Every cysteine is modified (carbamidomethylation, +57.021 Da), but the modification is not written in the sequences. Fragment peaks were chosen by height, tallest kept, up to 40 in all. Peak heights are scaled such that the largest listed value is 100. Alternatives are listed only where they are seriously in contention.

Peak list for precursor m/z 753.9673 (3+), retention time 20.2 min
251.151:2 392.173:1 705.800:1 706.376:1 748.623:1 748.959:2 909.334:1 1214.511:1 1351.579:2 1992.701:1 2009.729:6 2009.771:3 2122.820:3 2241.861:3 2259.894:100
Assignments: 251.151 (b2) | 392.173 (y3) | 909.334 (y8) | 1214.511 (b11) | 1351.579 (b12) | 2122.820 (y19) | 2259.894 (precursor)
Likeliest peptide: HLDGNEEGFSQHGDNCAGCR
Estimated confidence: very likely, 90%
Chemical formula: C88H130N32O35S2; Calculated monoisotopic mass: 2258.8818 Da; Share of listed intensity explained: 85%; Protein: Sulfatase (D1632_07005, A0A3M7LBF3); Location: 248-267; Neutral mass: 2258.880 Da

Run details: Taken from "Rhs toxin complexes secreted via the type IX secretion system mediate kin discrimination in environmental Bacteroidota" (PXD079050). The biological source of the sample is Chryseobacterium nematophagum. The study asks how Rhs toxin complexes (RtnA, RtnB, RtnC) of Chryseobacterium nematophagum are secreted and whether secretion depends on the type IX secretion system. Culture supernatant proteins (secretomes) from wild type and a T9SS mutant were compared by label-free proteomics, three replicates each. The sample: material: culture supernatant (secreted proteins); genotype: wild type; time: overnight culture; extract: TCA precipitation. Digest: trypsin. Recorded on timsTOF HT.